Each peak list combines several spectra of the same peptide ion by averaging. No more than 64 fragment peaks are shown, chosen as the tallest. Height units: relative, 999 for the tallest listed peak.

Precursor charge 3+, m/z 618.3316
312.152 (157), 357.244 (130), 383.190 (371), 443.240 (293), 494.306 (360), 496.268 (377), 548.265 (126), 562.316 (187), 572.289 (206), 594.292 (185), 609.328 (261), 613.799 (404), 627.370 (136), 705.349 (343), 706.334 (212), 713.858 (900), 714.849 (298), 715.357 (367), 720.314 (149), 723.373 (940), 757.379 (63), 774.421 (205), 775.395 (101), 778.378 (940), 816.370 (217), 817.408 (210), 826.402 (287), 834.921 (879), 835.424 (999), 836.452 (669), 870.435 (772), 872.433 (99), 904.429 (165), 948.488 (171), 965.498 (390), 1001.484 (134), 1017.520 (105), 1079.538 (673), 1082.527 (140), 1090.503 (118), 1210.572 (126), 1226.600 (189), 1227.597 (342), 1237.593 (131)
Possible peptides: {"IALESIFNEINDHPLK": "99%"}
Intensity explained: 76%; Cleavages seen: 12 of 15
Explained peaks: 357.244 [y3]; 443.240 [LESI internal]; 494.306 [y4]; 496.268 [b5-H2O]; 609.328 [y5]; 613.799 [y10 2+]; 627.370 [b6]; 705.349 [y6-H2O]; 706.334 [y6-NH3]; 713.858 [y12 2+]; 723.373 [y6]; 774.421 [b7]; 778.378 [y13 2+]; 826.402 [y14-NH3 2+]; 834.921 [y14 2+]; 835.424 [y14 2+ isotope]; 836.452 [y7]; 870.435 [y15 2+]; 948.488 [y8-NH3]; 965.498 [y8]; 1017.520 [b9]; 1079.538 [y9]; 1226.600 [y10]; 1227.597 [b11-NH3]

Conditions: Sample species: Zea mays. Fragmentation technique: CID.